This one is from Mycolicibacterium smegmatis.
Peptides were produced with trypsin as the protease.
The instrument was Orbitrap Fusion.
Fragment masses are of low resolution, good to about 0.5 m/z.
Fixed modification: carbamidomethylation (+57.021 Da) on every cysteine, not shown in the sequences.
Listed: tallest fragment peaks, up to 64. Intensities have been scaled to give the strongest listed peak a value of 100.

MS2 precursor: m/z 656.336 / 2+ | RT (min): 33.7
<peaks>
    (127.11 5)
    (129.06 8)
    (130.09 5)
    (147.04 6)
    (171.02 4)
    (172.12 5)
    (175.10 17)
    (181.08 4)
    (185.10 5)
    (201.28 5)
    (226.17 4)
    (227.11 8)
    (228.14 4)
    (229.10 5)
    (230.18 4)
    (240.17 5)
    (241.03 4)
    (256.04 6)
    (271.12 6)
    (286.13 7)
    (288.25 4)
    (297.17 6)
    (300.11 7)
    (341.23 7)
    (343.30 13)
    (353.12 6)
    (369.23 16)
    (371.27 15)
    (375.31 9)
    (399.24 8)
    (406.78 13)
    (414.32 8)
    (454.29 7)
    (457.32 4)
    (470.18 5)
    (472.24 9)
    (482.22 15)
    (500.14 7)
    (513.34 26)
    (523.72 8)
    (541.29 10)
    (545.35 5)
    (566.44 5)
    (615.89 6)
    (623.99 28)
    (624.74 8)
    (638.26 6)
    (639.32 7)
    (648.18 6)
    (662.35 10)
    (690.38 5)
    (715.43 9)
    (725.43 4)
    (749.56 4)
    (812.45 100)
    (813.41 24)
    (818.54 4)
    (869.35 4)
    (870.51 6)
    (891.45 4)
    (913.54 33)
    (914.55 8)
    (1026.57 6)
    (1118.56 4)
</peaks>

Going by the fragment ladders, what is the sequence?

The precursor m/z of 656.336 at charge 2+ translates to a neutral mass of 1310.657 Da.

For the y series, read from the C-terminus and start from water plus a proton (19.018):
y1 175.10: +156.08 = R
y3 343.30: +168.20 = tentatively A + P, order unknown
y4 414.32: +71.02 = A
y5 513.34: +99.02 = V
y7 715.43: +202.09 = tentatively A + M, or D + S, or T + T, order unknown
y8 812.45: +97.02 = P
y9 913.54: +101.09 = T
y10 1026.57: +113.03 = L/I
End of the y ladder to MH+: 285.09 = tentatively E + R, or V + W, order unknown

For the b series, read from the N-terminus and start from a proton (1.007):
b ion 172.12: +171.11 = tentatively G + N, order unknown
b ion 229.10: +56.98 = G
b ion 286.13: +57.03 = G
b ion 399.24: +113.11 = L/I
b ion 500.14: +100.90 = T

These steps get as far as [171.11 Da]GGLTP[202.09 Da]VA[168.20 Da]R, leaving the gaps open. Any L could be I.

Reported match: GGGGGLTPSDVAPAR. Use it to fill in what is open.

171.11 Da is GGG, whose residues add up to 171.064.
202.09 Da is SD, whose residues add up to 202.059.
168.20 Da is PA, whose residues add up to 168.090.
Calculated mass 1310.658 Da; observed 1310.657 Da.

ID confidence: near certain, 99%
Peaks accounted for: b3 at 172.12 | y1 at 175.10 | b4 at 229.10 | b5 at 286.13 | y3 at 343.30 | a6 at 371.27 | b6 at 399.24 | y8^2 at 406.78 | y4 at 414.32 | y9^2 at 457.32 | a7 at 472.24 | b7-H2O at 482.22 | b7 at 500.14 | y5 at 513.34 | y7 at 715.43 | y8 at 812.45 | y8+i at 813.41 | a11 at 870.51 | y9 at 913.54 | y9+i at 914.55 | y10 at 1026.57